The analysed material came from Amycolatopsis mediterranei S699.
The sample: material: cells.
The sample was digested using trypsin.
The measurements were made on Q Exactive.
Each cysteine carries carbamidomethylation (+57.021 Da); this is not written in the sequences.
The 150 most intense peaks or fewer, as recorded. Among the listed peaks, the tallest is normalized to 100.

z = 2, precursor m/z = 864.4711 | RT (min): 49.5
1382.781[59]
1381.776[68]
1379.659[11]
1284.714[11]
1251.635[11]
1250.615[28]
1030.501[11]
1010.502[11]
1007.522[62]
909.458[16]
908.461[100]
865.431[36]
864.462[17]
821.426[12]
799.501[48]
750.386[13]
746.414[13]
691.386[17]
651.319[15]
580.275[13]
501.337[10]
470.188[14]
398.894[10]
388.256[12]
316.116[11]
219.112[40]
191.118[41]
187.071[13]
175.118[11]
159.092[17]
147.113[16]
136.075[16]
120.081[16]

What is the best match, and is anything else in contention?
1. AFQPDEQIAQVIQIK: almost certain, 99%

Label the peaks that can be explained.
y1+ (147.11), y3+ (388.26), y4+ (501.34), y7+ (799.50), y11+ (1284.71), y12+ (1381.78), y12++ (691.39), b2+ (219.11), y13-H2O++ (746.41), a2+ (191.12), internal-QPDE (470.19), immonium F (120.08), y12+ iso1 (1382.78)

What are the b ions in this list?
b2.